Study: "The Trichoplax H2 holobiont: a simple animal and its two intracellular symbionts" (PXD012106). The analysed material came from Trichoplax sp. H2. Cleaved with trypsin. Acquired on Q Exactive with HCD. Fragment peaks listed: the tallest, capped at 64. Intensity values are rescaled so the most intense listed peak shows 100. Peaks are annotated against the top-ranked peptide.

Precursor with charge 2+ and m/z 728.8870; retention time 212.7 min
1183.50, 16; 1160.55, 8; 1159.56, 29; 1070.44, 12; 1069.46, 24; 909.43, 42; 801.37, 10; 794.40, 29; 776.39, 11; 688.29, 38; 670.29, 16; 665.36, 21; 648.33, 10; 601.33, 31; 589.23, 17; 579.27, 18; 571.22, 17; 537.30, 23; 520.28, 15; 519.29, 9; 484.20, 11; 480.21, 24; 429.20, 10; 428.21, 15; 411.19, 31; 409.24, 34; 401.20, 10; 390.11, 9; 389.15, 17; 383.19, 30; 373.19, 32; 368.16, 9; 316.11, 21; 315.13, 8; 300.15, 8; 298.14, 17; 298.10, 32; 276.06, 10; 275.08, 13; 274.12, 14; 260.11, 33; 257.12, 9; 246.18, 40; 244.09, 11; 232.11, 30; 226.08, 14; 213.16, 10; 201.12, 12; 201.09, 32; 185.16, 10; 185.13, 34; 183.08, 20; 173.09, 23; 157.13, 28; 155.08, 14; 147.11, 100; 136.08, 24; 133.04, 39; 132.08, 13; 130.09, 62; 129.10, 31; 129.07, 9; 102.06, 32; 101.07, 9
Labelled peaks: 601.33 is y5; 1159.56 is y10; 185.13 is b2 +LA; 157.13 is a2; 101.07 is imm. Q; 102.06 is imm. E
Candidates, best first: {"LAISDDQLPESLR": "70%"}
Measured neutral mass: 1455.759 Da
Probable second peptide in the scan: EADLC(+57.02)VLAENC(+57.02)DEQQYVK (3+, m/z 728.66): 147.11 is y1; 201.09 is b2; 246.18 is y2; 316.11 is b3; 409.24 is y3; 429.20 is b4; 537.30 is y4; 589.23 is b5; 665.36 is y5; 688.29 is b6; 794.40 is y6; 909.43 is y7; 1069.46 is y8; 1183.50 is y9